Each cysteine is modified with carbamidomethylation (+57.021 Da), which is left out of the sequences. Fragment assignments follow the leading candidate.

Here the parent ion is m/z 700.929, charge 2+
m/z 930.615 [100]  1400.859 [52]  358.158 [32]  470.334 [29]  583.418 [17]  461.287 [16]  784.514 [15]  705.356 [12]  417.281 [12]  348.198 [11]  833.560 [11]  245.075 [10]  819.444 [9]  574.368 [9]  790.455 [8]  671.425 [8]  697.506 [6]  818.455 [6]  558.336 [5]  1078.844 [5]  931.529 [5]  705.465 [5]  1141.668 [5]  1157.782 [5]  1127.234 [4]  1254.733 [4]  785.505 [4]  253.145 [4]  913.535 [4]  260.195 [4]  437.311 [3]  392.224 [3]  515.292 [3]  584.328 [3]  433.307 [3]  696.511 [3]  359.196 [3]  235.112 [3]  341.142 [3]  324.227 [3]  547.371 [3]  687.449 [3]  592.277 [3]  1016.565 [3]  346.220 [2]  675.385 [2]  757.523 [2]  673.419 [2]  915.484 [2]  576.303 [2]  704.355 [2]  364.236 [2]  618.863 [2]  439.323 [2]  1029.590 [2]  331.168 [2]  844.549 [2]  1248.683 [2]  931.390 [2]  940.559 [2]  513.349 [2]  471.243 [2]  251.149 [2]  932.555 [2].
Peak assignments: 260.20 = y2 +LK, 470.33 = y4 +PL, 583.42 = y5 +L, 696.51 = y6 +I, 833.56 = y7 +H, 417.28 = y7^2, 930.62 = y8 +P, 245.08 = b2 +DE, 358.16 = b3 +L, 471.24 = b4 +L, 705.36 = b6 +PH, 818.46 = b7 +I, 931.53 = b8 +L, 1141.67 = b10 +PL, 1254.73 = b11 +L, 618.86 = b11-18^2, 1400.86 = parent, 251.15 = internal HI, 324.23 = internal LLP, 364.24 = internal HIL, 437.31 = internal ILPL, 461.29 = internal LLPH, 558.34 = internal PHILP, 671.43 = internal PHILPL
Best match: DELLPHILPLLK
Match confidence: firm
Modifications: none | Formula: C67H113N15O17 | Monoisotopic mass: 1399.8439 Da | Bond coverage: 9 of 11 | From protein: Transportin-1 (TNPO1, Q92973) | Protein's organism: Homo sapiens

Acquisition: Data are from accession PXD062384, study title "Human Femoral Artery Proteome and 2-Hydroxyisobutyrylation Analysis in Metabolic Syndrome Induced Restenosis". The origin of the sample is Homo sapiens. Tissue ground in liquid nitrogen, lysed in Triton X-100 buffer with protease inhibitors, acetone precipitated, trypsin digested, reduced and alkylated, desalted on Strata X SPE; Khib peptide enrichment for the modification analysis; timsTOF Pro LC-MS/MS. Digestion of the proteins employed trypsin. Instrument used: timsTOF Pro. Processing: isotope clusters collapsed and converted to charge 1; other peaks left as measured.